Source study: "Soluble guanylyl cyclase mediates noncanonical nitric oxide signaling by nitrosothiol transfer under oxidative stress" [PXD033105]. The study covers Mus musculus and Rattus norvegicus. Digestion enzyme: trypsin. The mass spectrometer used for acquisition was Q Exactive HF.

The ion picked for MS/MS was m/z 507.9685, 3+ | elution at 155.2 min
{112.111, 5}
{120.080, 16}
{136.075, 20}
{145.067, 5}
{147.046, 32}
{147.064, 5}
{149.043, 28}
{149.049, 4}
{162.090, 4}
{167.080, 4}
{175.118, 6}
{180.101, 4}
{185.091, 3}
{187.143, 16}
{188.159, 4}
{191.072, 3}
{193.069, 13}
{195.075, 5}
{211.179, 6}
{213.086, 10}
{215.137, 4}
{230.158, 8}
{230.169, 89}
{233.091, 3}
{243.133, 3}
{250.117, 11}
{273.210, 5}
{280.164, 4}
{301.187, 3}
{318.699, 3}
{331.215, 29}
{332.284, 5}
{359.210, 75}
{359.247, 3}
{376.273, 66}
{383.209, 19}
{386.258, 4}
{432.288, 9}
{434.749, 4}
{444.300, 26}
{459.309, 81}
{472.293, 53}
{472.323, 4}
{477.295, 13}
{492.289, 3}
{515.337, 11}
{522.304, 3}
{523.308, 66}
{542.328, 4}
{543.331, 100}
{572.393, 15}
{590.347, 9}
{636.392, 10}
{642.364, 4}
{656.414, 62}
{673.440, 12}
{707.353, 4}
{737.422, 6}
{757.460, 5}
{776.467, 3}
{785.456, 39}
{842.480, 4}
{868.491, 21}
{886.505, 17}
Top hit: [+229.1629]-ELALETLM[+15.9949]K[+229.1629]
Certainty: 99%
Error: -3.5 ppm
Bonds covered: 8 of 8
Source protein: Nucleolar complex protein 4 homolog (Noc4l, Q5I0I8)
Organism: Rattus norvegicus
Neutral mass: 1520.884 Da
Order not shown by the fragments: none
Identified fragments: y1 +K[+229.1629] (376.273) | y2 +M[+15.9949] (523.308) | y3 +L (636.392) | y3²⁺ (318.699) | b1 +[+229.1629]-E (359.210) | b2 +L (472.293) | b3 +A (543.331) | b4 +L (656.414) | b5 +E (785.456) | b6 +T (886.505) | y1-NH3 (359.247) | y2-CH4SO (459.309) | y3-CH4SO (572.393) | y4-CH4SO (673.440) | b6-H2O (868.491) | a1 (331.215) | a2 (444.300) | a3 (515.337) | a5 (757.460) | TL-CO internal (187.143) | TL internal (215.137) | LE internal (243.133) | tag ion (230.169)